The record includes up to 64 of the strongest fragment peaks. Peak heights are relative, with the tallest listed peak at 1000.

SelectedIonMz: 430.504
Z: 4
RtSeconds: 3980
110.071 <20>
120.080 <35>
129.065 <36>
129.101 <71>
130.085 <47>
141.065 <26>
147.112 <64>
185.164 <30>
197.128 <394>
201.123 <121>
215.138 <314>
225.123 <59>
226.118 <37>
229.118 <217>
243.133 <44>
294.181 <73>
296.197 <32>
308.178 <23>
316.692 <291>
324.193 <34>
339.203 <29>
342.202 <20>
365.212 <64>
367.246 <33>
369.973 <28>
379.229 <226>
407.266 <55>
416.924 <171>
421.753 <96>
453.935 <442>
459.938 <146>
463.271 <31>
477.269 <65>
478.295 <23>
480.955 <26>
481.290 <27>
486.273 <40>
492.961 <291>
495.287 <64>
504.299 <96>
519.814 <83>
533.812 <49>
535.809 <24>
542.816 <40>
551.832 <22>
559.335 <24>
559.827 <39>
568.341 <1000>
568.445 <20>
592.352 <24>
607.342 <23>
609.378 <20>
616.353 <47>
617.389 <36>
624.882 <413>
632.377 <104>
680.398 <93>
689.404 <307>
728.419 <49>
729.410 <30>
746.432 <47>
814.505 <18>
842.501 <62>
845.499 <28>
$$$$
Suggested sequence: ELVELPLRHPQLFK (prob. 0.99)
Mods: none
Formula: C81H131N21O20
Calculated monoisotopic mass: 1717.9879 Da
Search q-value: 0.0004
Observed mass: 1717.987 Da
Residues whose order the peaks leave open: E1-L2, R8-H9, P10-Q11
Fragment assignments: Imm-H (110.071) | Imm-F (120.080) | y1-H2O (129.101) | y1-NH3 (130.085) | y1 (147.112) | VE-CO internal (201.123) | a2 (215.138) | b2-H2O (225.123) | PQ internal (226.118) | VE internal (229.118) | b2 (243.133) | y2 (294.181) | y5-NH3++ (308.178) | y5++ (316.692) | b3-H2O (324.193) | PQL internal (339.203) | b3 (342.202) | PLR internal (367.246) | y12++++ (369.973) | y9+++ (379.229) | y3 (407.266) | y10+++ (416.924) | y11+++ (459.938) | y7++ (463.271) | PQLF internal (486.273) | y12+++ (492.961) | y8++ (519.814) | b9-NH3++ (535.809) | y9-NH3++ (559.827) | y9++ (568.341) | y10++ (624.882) | y5 (632.377) | y11-H2O++ (680.398) | y11++ (689.404) | PLRHPQ internal (729.410)

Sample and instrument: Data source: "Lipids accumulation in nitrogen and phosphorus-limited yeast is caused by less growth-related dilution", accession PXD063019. The study's record names Yarrowia lipolytica and Rhodotorula toruloides. Sample details: strain: IFO0880; material: cells; method: label-free data-dependent acquisition, Orbitrap Fusion Lumos. Digestion of the proteins employed trypsin. The method of fragmentation was HCD.